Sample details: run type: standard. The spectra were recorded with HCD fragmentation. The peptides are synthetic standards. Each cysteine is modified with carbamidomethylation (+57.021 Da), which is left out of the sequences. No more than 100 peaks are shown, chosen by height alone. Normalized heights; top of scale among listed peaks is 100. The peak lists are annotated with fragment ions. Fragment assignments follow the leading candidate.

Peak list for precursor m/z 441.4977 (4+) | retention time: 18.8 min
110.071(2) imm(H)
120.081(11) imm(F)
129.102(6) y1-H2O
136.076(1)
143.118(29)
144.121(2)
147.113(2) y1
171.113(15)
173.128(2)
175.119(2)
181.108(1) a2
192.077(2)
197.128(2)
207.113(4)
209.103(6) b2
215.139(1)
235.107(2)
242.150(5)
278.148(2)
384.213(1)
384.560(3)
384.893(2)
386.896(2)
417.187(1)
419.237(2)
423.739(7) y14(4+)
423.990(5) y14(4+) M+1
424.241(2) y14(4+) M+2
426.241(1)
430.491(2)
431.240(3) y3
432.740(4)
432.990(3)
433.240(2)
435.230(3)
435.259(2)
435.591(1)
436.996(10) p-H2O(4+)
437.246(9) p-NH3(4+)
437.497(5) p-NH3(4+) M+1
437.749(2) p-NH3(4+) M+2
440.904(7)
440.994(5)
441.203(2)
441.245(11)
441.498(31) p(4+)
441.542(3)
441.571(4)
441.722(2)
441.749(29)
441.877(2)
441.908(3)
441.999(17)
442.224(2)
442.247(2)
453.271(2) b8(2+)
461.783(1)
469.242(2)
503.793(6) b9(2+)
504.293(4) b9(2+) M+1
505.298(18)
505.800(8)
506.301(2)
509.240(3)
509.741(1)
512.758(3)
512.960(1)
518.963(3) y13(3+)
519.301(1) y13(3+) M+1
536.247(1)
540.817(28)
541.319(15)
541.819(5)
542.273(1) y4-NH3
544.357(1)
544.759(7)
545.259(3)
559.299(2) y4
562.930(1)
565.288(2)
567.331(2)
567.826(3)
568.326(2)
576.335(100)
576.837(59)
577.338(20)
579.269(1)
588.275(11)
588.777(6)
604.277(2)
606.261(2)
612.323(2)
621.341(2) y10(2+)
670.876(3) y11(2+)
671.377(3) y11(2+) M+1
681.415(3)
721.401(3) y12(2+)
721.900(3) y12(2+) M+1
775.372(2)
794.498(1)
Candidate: AHLTVVRQTPTQHFK
ID confidence: 0.99
Not ruled out: none found
Mass error: -1.2 ppm
Neutral mass: 1761.962 Da
Stretches of unproven order: V6-Q8, P10-T11, H13-F14